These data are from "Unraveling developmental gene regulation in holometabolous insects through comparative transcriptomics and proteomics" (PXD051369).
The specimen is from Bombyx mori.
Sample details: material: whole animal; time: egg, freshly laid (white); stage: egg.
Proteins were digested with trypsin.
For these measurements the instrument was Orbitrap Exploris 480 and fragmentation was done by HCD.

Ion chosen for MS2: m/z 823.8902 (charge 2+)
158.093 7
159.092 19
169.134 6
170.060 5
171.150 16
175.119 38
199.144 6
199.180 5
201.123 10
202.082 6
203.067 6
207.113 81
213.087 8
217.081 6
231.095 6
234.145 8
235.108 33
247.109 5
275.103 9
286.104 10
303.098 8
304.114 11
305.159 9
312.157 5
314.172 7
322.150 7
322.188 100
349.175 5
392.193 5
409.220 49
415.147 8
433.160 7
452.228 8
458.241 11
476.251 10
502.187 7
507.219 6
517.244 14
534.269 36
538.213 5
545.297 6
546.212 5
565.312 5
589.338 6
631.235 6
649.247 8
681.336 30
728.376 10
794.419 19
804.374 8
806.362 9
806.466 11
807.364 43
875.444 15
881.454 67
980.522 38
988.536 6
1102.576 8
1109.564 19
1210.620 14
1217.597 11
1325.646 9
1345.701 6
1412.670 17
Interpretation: SFSDTEVSLFPDFR
Confidence in the match: near certain
Modifications: none
Chemical formula: C75H107N17O25
Theoretical neutral mass: 1645.7624 Da
Precursor mass error: +2.1 ppm
Matched intensity: 61%
Bond coverage: 11 of 13
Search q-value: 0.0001
Species: Bombyx mori
Measured neutral mass: 1645.766 Da
Residues the ladder does not order: S1-F2, P11-D12
Ions assigned: 158.093: y1-NH3 | 175.119: y1 | 201.123: int SL | 203.067: int SD | 207.113: a2 | 213.087: int PD | 217.081: int DT | 235.108: b2 | 286.104: int SDT-H2O | 304.114: int SDT | 305.159: y2-NH3 | 322.188: y2 | 433.160: int SDTE | 517.244: y4-NH3 | 534.269: y4 | 538.213: b5 | 649.247: b6-H2O | 681.336: y5 | 794.419: y6 | 881.454: y7 | 980.522: y8 | 1109.564: y9 | 1210.620: y10 | 1325.646: y11 | 1412.670: y12